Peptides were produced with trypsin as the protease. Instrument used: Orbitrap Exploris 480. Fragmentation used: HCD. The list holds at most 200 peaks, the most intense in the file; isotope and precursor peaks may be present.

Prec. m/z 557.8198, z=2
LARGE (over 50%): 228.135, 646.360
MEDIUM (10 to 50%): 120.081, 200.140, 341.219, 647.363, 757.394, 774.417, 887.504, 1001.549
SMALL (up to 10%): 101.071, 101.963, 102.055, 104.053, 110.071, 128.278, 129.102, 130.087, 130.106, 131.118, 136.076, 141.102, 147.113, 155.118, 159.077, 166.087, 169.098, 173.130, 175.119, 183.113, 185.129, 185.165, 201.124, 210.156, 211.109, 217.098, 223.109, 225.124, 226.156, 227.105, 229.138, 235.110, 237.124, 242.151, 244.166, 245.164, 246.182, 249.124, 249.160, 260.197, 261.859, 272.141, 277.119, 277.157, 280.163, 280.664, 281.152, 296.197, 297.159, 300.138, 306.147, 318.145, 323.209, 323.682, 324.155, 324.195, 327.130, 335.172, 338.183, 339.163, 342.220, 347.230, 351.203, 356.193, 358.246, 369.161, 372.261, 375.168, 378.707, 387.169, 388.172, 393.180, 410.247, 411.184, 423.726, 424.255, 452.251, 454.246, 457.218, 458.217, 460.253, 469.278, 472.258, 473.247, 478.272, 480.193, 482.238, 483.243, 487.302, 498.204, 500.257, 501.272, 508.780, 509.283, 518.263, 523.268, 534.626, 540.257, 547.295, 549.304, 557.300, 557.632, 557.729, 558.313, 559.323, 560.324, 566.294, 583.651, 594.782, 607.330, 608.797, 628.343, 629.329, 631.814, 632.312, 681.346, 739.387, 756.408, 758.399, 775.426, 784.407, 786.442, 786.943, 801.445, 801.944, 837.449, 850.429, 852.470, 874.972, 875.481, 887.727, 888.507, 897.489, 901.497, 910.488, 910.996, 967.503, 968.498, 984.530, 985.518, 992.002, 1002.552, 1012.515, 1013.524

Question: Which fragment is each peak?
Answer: 101.07: immonium Q | 104.05: immonium M | 129.10: y1-H2O | 130.09: y1-NH3 | 130.11: y1-H2O isotope | 141.10: internal PA-CO | 147.11: y1 | 169.10: internal PA | 173.13: internal SL-CO | 183.11: internal SL-H2O | 200.14: a2 | 201.12: internal SL | 211.11: b2-NH3 | 228.14: b2 | 229.14: b2 isotope | 242.15: internal LQ | 260.20: y2 | 300.14: internal PAM | 323.21: b3-H2O | 323.68: y6 2+ | 324.20: b3-NH3 | 341.22: b3 | 342.22: b3 isotope | 347.23: y3 | 356.19: internal NLQ | 378.71: y7-H2O 2+ | 387.17: internal PAMS | 388.17: internal PAMS isotope | 452.25: b4-NH3 | 460.25: y4-H2O | 469.28: b4 | 478.27: y4 | 500.26: internal PAMSL | 501.27: y9 2+ | 549.30: y5 | 628.34: y6-H2O | 629.33: y6-NH3 | 646.36: y6 | 647.36: y6 isotope | 756.41: y7-H2O | 757.39: y7-NH3 | 758.40: y7-NH3 isotope | 774.42: y7 | 775.43: y7 isotope | 887.50: y8 | 888.51: y8 isotope | 984.53: y9-NH3 | 1001.55: y9 | 1002.55: y9 isotope

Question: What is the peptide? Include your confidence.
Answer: INLQPAMSLK (confident, 99%)

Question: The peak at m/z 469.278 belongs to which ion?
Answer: m/z 469.278 is identified as b4, representing the first 4 residues (INLQ), charge 1+.